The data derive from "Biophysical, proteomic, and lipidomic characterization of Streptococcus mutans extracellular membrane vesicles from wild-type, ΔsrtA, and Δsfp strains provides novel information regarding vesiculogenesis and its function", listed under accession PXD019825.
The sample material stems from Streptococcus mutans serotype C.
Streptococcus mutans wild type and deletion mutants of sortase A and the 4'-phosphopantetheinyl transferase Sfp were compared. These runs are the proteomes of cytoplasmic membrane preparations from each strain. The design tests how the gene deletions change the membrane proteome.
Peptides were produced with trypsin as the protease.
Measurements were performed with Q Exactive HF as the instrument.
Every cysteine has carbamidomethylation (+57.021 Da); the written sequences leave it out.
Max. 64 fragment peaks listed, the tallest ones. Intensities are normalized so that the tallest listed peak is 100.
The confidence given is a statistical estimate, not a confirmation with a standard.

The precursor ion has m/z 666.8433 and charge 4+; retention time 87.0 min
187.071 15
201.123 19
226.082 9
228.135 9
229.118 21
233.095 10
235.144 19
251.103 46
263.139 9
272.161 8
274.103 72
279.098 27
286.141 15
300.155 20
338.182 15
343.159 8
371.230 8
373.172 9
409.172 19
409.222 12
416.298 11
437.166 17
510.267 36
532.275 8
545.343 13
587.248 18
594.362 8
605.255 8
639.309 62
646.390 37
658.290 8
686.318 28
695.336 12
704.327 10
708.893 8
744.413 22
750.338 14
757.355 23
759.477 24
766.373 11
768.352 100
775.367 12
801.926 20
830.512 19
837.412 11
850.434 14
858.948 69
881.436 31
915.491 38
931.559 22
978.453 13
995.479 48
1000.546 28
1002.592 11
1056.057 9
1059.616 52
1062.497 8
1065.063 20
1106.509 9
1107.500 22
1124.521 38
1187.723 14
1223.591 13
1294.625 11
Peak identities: 416.298 [y3 +IKR], 545.343 [y4 +E], 646.390 [y5 +T], 759.477 [y6 +L], 830.512 [y7 +A], 931.559 [y8 +T], 1002.592 [y9 +A], 1059.616 [y10 +G], 1187.723 [y11 +K], 594.362 [y11²⁺], 708.893 [y13²⁺ +ND], 744.413 [y14²⁺ +A], 801.926 [y15²⁺ +D], 858.948 [y16²⁺ +N], 915.491 [y17²⁺ +I], 1000.546 [y19²⁺ +GL], 1065.063 [y20²⁺ +E], 274.103 [b3 +SAD], 437.166 [b4 +Y], 1062.497 [b10], 371.230 [y6-H2O²⁺], 850.434 [y16-NH3²⁺], 1056.057 [y20-H2O²⁺], 409.172 [a4], 286.141 [internal-VEG], 300.155 [internal-EGL], 343.159 [internal-IND]
Proposed sequence: SADYVEGLINDANDKGATALTEIKR
ID confidence: 99%
Mods: none; Monoisotopic mass: 2663.3402 Da; Error: +1.4 ppm; Matched intensity: 44%; Bond coverage: 18 of 24; Protein: NADP-dependent glyceraldehyde-3-phosphate dehydrogenase (IGS65_004625, A0AAX1K4Y0); Position in protein: 330-354; Protein's organism: Streptococcus mutans; Neutral mass: 2663.344 Da; Residues whose order the peaks leave open: S1-D3, G7-L8, N13-D14, I23-R25